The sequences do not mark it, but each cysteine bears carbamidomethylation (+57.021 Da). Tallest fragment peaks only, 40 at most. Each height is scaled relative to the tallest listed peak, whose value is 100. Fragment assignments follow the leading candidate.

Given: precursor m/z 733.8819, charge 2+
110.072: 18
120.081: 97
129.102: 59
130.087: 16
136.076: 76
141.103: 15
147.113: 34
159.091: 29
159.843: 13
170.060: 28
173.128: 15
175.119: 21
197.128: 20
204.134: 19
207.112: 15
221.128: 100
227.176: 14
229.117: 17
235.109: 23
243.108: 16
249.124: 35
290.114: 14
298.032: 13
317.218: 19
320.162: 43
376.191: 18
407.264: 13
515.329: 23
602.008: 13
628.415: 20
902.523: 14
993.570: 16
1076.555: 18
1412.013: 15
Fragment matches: y(1) 147.113 | y(2) 204.134 | y(3) 317.218 | y(10) 1076.555 | b(2) 249.124 | b(3) 320.162 | y(1)-18 129.102 | y(1)-17 130.087 | a(2) 221.128 | imm(F) 120.081
Likeliest peptide: TFAAEEISAMVLGK
Confidence: probable
Alternative assignments: n/a
Modified residues: none
Formula: C65H107N15O21S
Calculated monoisotopic mass: 1465.7487 Da
Neutral mass: 1465.749 Da
Order taken from the database: T1-F2, E5-V11

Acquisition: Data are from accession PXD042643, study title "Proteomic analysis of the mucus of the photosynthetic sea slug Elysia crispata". organism=Elysia crispata. Conditions of this sample: material: mucus; time: adult. Digestion protease: trypsin. MS2 spectra: HCD, acquired on Q Exactive.